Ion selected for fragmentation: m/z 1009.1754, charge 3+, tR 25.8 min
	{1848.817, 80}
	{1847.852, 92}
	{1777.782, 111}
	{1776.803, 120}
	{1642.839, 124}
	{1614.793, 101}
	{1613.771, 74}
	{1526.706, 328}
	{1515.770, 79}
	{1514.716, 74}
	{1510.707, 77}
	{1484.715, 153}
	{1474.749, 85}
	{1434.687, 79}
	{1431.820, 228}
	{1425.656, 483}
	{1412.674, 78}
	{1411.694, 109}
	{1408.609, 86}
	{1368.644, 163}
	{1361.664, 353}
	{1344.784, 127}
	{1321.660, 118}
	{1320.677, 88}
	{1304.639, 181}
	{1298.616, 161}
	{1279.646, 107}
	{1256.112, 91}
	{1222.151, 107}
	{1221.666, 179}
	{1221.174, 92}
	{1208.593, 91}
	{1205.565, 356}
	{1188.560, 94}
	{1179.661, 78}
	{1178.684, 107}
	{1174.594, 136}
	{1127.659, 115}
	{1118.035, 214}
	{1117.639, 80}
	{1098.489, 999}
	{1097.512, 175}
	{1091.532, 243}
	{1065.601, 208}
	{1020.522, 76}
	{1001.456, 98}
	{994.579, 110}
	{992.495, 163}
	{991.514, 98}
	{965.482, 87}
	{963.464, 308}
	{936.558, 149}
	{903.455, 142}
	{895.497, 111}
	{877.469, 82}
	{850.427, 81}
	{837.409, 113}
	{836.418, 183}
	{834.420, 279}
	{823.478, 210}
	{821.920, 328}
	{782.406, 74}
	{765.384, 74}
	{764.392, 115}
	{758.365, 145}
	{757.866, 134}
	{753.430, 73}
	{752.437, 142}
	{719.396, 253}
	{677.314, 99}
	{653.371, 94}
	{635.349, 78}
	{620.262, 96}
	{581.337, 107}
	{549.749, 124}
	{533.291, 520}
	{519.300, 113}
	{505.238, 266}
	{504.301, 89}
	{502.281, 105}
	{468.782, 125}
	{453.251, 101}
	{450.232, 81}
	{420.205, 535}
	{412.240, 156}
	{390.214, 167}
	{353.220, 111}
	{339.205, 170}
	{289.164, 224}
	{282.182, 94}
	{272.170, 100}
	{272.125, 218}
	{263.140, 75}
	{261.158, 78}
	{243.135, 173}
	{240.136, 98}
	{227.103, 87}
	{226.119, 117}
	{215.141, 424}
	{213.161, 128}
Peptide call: ELPAGINSIVAIASYTGYNQEDSVIMNR
Confidence: 99%
Formula: C131H209N35O45S | Theoretical neutral mass: 3024.4863 Da | Intensity explained: 40% | Bonds covered: 20 of 27 | From protein: DNA-directed RNA polymerase II subunit RPB2 (POLR2B, P30876) | Measured neutral mass: 3024.504 Da | Order not fixed by the main ion series: E1-L2, P3-G5, N7-S8, S14-Y15, S23-V24, N27-R28
Peaks accounted for: a2 (215.14), internal-PAG (226.12), b2 (243.14), internal-LPA (282.18), y2 (289.16), internal-LPAG (339.21), y3 (420.21), b5-H2O (450.23), internal-PAGIN (453.25), y4 (533.29), b6 (581.34), y6 (719.40), b8-H2O (764.39), b8-NH3 (765.38), b8 (782.41), y7 (834.42), b9-H2O (877.47), b9 (895.50), y8 (963.46), b10 (994.58), b11 (1065.60), y9 (1091.53), b12 (1178.68), y10-NH3 (1188.56), y10 (1205.57), y23^2 (1279.65), y11 (1368.64), y12-NH3 (1408.61), y12 (1425.66), y13 (1526.71), y15 (1776.80), y16 (1847.85)

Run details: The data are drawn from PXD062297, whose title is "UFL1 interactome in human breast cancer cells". Origin (species): Homo sapiens. The sample: strain: MDA-MB-231; material: cells; genotype: stable expression of Flag-UFL1; treatment: MG132; anti-Flag pull-down of Flag-UFL1; time: 6 h MG132; extract: anti-Flag immunoprecipitate, in-gel tryptic digest. The peptides result from digestion with trypsin. For these measurements the instrument was Q Exactive and fragmentation was done by HCD.